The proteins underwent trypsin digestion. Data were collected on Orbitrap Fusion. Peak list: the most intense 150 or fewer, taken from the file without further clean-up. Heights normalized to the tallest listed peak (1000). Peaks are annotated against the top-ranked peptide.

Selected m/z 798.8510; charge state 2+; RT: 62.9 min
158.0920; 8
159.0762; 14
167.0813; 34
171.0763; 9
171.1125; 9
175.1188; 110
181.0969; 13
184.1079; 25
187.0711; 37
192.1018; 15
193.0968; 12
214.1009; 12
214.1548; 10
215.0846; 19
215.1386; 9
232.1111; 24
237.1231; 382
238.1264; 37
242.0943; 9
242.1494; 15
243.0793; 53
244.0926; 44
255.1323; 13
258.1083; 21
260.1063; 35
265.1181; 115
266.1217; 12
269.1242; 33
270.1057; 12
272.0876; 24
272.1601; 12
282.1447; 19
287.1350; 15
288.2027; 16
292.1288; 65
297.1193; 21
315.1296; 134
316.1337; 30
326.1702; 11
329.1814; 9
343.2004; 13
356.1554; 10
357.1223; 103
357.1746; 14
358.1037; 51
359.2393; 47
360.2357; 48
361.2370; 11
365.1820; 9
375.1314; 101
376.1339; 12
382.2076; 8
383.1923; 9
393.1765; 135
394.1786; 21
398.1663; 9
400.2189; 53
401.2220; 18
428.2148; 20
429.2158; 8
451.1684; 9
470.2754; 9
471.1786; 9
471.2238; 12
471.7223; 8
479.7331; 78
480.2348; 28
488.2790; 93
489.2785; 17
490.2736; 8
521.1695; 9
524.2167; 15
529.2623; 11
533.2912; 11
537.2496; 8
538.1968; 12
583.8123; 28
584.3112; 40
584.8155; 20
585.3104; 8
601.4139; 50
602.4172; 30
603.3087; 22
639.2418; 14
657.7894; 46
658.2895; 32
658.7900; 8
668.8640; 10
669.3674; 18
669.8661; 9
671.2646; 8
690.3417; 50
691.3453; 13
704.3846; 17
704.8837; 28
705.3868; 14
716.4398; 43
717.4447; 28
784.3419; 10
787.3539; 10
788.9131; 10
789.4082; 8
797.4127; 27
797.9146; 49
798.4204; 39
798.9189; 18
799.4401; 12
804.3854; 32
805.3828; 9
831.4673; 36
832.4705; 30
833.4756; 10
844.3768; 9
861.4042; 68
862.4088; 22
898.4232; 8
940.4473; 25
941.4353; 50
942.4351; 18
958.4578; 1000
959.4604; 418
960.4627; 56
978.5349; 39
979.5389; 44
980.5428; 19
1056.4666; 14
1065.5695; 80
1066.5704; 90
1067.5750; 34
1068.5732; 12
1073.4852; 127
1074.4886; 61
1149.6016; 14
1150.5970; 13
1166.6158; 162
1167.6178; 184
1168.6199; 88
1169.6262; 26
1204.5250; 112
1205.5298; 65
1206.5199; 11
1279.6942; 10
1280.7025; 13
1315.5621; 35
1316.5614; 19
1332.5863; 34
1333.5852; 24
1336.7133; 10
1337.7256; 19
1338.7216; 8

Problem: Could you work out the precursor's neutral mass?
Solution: 1595.687 Da, the result of (m/z minus 1.00728) times 2.

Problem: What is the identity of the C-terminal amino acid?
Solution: Arginine (R)

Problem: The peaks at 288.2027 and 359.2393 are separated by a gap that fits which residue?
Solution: The spacing of 71.0366 matches alanine (A), whose residue mass is 71.0371.

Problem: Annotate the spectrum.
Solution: 175.1188 y1+ +R, 288.2027 y2+ +L, 359.2393 y3+ +A, 488.2790 y4+ +E, 603.3087 y5+ +D, 690.3417 y6+ +S, 804.3854 y7+ +N, 861.4042 y8+ +G, 958.4578 y9+ +P, 479.7331 y9++, 1073.4852 y10+ +D, 537.2496 y10++, 1204.5250 y11+ +M, 1332.5863 y12+ +Q, 265.1181 b2+ +TY, 393.1765 b3+ +Q, 524.2167 b4+ +M, 639.2418 b5+ +D, 158.0920 y1-NH3+, 470.2754 y4-H2O+, 787.3539 y7-NH3+, 844.3768 y8-NH3+, 940.4473 y9-H2O+, 941.4353 y9-NH3+, 471.2238 y9-NH3++, 1056.4666 y10-NH3+, 1315.5621 y12-NH3+, 657.7894 y12-H2O++, 237.1231 a2+, 365.1820 a3+, 232.1111 internal QM-CO, 260.1063 internal QM, 269.1242 internal PGN, 270.1057 internal DPG, 292.1288 internal YQ, 356.1554 internal PGNS, 375.1314 internal QMD, 538.1968 internal YQMD, 238.1264 a2+ isotope, 266.1217 b2+ isotope, 376.1339 internal QMD isotope, 394.1786 b3+ isotope, 471.7223 y9-NH3++ isotope, 480.2348 y9++ isotope, 489.2785 y4+ isotope, 658.2895 y12-H2O++ isotope, 658.7900 y12-H2O++ 2nd isotope, 691.3453 y6+ isotope, 805.3828 y7+ isotope, 862.4088 y8+ isotope, 942.4351 y9-NH3+ isotope, 959.4604 y9+ isotope, 960.4627 y9+ 2nd isotope, 1074.4886 y10+ isotope, 1205.5298 y11+ isotope, 1316.5614 y12-NH3+ isotope, 1333.5852 y12+ isotope

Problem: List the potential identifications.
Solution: TYQMDPGNSDEALR, high
Further peaks fit a co-eluting peptide: ADAGITSFDDLKGKR [z=2] - 187.0711 b2+, 258.1083 b3+, 315.1296 b4+, 360.2357 y3+, 428.2148 b5+, 529.2623 b6+, 601.4139 y5+, 716.4398 y6+, 831.4673 y7+, 978.5349 y8+, 1065.5695 y9+, 1166.6158 y10+, 1279.6942 y11+, 1336.7133 y12+